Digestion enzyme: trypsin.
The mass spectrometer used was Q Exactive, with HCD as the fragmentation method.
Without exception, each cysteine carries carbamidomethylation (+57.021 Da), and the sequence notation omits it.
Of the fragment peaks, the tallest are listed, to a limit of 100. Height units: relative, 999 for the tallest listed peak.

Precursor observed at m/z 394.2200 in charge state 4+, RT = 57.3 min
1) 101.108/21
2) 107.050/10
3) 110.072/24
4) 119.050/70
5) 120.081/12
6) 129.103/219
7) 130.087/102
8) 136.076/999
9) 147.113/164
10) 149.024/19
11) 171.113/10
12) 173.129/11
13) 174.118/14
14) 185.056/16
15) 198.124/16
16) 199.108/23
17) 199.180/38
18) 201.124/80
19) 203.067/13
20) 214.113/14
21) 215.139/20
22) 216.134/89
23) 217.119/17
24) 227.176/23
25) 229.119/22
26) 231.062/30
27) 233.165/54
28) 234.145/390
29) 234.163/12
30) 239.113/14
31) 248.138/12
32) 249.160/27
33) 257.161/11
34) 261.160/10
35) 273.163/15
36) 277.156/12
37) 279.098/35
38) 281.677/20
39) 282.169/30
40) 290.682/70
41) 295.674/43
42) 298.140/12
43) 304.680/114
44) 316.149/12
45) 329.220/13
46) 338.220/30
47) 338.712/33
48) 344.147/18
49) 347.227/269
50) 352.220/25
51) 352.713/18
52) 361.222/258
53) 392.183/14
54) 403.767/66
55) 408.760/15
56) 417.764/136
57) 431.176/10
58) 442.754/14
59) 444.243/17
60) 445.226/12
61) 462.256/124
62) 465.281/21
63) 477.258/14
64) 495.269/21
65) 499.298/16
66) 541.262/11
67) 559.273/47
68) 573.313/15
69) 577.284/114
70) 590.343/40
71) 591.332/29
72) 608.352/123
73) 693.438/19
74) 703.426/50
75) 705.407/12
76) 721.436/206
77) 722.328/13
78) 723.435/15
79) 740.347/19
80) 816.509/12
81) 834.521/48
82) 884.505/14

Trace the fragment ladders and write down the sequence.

The precursor at m/z 394.2200 with charge 4+ has a neutral mass of 1572.851 Da.

From the C-terminus, the y series, with water plus one proton (19.018) as its origin:
y1 147.113: +128.095 = K
y2 234.145: +87.032 = S
y3 347.227: +113.082 = L/I
y4 462.256: +115.029 = D
y5 577.284: +115.028 = D
y6 740.347: +163.063 = Y
Remainder from the last y ion to MH+: 833.51 = a gap that this step does not resolve

The b-ion series, read from the N-terminus, with a start of 1.007 (one proton):
b2 257.161: +256.154 = a mass that would fit K + Q
b4 495.269: +238.108 = a mass that would fit H + T
b5 608.352: +113.083 = L/I
b6 721.436: +113.084 = L/I
b7 834.521: +113.085 = L/I

From these steps alone: [256.154][238.108]LLLYDDLSK. L stands for leucine or isoleucine, which have the same mass.

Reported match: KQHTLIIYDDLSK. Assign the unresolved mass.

The gap of 256.154 is KQ, calculated 256.154.
The gap of 238.108 is HT, calculated 238.107.
Peptide mass: 1572.851 Da (calculated).

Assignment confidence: 0.99
Fragment annotation: 147.113 (y1) | 234.145 (y2) | 347.227 (y3) | 174.118 (y3^2+) | 462.256 (y4) | 577.284 (y5) | 740.347 (y6) | 257.161 (b2) | 495.269 (b4) | 248.138 (b4^2+) | 608.352 (b5) | 304.680 (b5^2+) | 721.436 (b6) | 361.222 (b6^2+) | 834.521 (b7) | 417.764 (b7^2+) | 499.298 (b8^2+) | 129.103 (y1-18) | 130.087 (y1-17) | 216.134 (y2-18) | 217.119 (y2-17) | 329.220 (y3-18) | 444.243 (y4-18) | 445.226 (y4-17) | 559.273 (y5-18) | 120.081 (b2-18^2+) | 477.258 (b4-18) | 590.343 (b5-18) | 295.674 (b5-18^2+) | 703.426 (b6-18) | 352.220 (b6-18^2+) | 352.713 (b6-17^2+) | 816.509 (b7-18) | 408.760 (b7-18^2+) | 101.108 (a1) | 693.438 (a6) | 173.129 (internal-LS-28) | 199.180 (internal-LI-28) | 201.124 (internal-LS) | 203.067 (internal-DD-28) | 215.139 (internal-TL) | 227.176 (internal-LI) | 229.119 (internal-DL) | 231.062 (internal-DD) | 239.113 (internal-HT) | 249.160 (internal-IY-28) | 277.156 (internal-IY) | 279.098 (internal-YD) | 298.140 (internal-DLS-18) | 316.149 (internal-DLS) | 344.147 (internal-DDL) | 392.183 (internal-IYD) | 431.176 (internal-DDLS) | 465.281 (internal-HTLI) | 110.072 (imm H) | 136.076 (imm Y)